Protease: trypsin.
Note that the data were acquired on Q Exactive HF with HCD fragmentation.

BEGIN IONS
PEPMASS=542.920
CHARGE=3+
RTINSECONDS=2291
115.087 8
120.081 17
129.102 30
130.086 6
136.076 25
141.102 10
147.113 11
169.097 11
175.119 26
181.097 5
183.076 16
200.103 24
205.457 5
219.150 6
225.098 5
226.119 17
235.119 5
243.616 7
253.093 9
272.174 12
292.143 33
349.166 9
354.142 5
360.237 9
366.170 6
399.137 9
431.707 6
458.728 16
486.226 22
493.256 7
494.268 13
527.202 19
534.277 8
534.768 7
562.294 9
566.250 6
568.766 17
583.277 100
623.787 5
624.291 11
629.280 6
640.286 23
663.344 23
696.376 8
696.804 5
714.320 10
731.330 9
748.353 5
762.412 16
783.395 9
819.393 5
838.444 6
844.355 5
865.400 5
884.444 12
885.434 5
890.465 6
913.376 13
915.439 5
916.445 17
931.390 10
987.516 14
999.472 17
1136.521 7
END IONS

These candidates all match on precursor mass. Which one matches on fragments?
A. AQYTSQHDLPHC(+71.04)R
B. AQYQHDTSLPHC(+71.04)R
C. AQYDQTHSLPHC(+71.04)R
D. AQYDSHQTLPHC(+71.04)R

Candidate B. Matched b and y ion counts: 9 for A, 15 for B, 11 for C and 9 for D.

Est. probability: 0.90
Annotation:
136.076: Imm-Y
175.119: y1
183.076: b2-NH3
200.103: b2
225.098: HD-CO internal
235.119: PH internal
243.616: y3++
253.093: HD internal
292.143: y4++
349.166: y2
354.142: HDT internal
486.226: y3
566.250: y4-NH3
568.766: y9++
583.277: y4
623.787: y10-H2O++
624.291: y10-NH3++
714.320: y11++
783.395: y6
844.355: b7
884.444: y7
913.376: b8-H2O
931.390: b8
999.472: y8
1136.521: y9